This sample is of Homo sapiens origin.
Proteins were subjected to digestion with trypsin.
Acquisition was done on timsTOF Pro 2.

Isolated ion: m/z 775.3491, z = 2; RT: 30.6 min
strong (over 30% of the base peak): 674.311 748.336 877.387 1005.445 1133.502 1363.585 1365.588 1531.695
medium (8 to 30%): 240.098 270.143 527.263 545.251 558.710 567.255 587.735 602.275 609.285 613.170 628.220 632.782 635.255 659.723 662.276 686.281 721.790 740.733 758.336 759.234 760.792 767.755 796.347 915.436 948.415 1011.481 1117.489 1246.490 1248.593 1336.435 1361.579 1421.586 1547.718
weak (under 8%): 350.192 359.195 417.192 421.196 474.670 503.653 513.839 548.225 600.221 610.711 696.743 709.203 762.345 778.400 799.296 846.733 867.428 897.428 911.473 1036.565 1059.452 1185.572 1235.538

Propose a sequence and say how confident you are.
SVTEQGAELSN(+0.98)EER
Conf.: 0.95
Next best: none

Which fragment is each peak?
548.23 → y4
635.26 → y5
748.34 → y6
877.39 → y7
948.42 → y8
1005.45 → y9
1133.50 → y10
567.26 → y10 2+
1363.59 → y12
417.19 → b4
545.25 → b5
602.28 → b6
915.44 → b9
1117.49 → b11
270.14 → b3-H2O
897.43 → b9-H2O

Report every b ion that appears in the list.
b4, b5, b6, b9 and b11.

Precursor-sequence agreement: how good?
The error is -4.3 ppm, given a calculated m/z of 775.3525.

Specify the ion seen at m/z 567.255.
m/z 567.255 is assigned as y10 2+, that is, the last 10 residues (QGAELSNEER), charge 2+.

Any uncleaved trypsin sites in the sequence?
Zero missed sites.